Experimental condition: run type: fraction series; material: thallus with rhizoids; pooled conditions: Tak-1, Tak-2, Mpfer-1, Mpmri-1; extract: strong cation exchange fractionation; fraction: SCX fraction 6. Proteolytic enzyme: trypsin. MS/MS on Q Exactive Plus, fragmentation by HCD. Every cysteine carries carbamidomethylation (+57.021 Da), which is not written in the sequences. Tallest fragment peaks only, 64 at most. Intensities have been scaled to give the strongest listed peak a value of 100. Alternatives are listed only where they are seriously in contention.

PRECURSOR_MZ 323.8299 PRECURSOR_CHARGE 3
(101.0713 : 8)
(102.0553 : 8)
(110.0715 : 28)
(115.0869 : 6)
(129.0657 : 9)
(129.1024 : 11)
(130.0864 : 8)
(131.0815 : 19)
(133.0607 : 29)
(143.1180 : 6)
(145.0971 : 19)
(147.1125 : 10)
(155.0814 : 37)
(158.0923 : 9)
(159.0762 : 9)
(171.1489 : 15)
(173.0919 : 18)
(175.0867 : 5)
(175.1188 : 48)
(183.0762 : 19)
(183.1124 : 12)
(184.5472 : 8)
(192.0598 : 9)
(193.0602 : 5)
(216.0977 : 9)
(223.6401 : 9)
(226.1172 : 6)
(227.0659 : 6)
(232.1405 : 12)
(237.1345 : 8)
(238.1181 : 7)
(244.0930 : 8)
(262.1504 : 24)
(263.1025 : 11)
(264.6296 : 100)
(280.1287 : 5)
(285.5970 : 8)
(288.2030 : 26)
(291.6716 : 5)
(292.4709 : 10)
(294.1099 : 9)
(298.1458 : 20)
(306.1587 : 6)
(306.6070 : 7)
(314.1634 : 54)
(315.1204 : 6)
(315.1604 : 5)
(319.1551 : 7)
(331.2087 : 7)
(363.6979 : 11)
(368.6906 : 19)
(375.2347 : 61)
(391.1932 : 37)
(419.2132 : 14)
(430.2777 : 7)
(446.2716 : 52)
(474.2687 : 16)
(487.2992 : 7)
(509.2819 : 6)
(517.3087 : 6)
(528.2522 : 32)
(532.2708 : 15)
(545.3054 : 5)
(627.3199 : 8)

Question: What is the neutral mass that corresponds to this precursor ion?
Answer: 968.468 Da, calculated as (m/z − 1.00728) × 3.

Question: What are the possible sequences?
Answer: DQVVHESR
ID confidence: 99%
Close rivals: -

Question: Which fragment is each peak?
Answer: immonium Q (101.0713), immonium E (102.0553), immonium H (110.0715), y1-NH3 (158.0923), y1 (175.1188), a2 (216.0977), b2-NH3 (227.0659), b2 (244.0930), y2 (262.1504), y4^2 (264.6296), y5^2 (314.1634), y6^2 (363.6979), y3 (391.1932), y7-NH3^2 (419.2132), y4 (528.2522), y5 (627.3199)

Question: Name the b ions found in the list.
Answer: b2.